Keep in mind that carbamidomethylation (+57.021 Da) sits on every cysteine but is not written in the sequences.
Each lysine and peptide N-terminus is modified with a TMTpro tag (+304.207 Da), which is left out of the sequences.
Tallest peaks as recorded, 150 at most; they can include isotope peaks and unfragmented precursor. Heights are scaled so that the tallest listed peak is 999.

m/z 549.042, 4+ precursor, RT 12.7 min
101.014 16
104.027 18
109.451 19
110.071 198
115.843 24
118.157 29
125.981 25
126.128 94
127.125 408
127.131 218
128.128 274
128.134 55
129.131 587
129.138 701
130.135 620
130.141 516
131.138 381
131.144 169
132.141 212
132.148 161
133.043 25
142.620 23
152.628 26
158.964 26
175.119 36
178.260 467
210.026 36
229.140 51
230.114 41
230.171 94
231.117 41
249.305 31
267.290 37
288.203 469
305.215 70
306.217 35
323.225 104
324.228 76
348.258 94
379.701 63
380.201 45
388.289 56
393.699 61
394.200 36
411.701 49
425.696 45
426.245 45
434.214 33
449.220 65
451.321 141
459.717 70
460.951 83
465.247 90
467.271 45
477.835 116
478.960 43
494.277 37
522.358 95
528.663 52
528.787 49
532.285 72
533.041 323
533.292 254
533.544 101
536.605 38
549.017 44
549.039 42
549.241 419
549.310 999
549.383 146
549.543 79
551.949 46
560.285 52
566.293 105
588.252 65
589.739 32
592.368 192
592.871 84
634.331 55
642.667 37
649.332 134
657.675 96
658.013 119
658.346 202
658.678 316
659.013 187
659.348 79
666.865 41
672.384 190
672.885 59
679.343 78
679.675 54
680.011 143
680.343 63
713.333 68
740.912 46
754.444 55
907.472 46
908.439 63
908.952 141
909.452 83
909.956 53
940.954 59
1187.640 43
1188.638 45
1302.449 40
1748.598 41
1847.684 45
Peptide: CTM[+15.9949]HCNDKAK [99%]
Modified residues: oxidation on M3 | Formula: C72[13C]21H156N20[15N]6O27S3 | Bond coverage: 8 of 9 | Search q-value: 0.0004 | From protein: Protein FAM136A (Fam136a, Q9CR98) | Organism: Mus musculus | Neutral mass: 2192.139 Da | Stretches of unproven order: N6-D7
Peak assignments: H immonium (110.071); reporter ion (126.128); reporter ion (127.125); reporter ion (127.131); reporter ion (128.128); reporter ion (128.134); reporter ion (129.131); reporter ion (129.138); reporter ion (130.135); reporter ion (130.141); reporter ion (131.138); reporter ion (131.144); reporter ion (132.141); reporter ion (132.148); C(cam) immonium (133.043); tag ion (305.215); b4++ (425.696); y1 (451.321); b1 (465.247); y3++ (477.835); y7+++ (494.277); y2 (522.358); prec-CH4SO++++ (533.041); prec-CH4SO++++ 13C (533.292); prec-CH4SO++++ 13C2 (533.544); prec++++ (549.039); b2 (566.293); y5++ (592.368); y5++ 13C (592.871); b3-CH4SO (649.332); y6++ (672.384); y6++ 13C (672.885); b3 (713.333); y7++ (740.912)

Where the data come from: The material is from Mus musculus. Proteins were proteolysed with trypsin. Peptides were fragmented with HCD and the spectra were recorded on Orbitrap Fusion Lumos.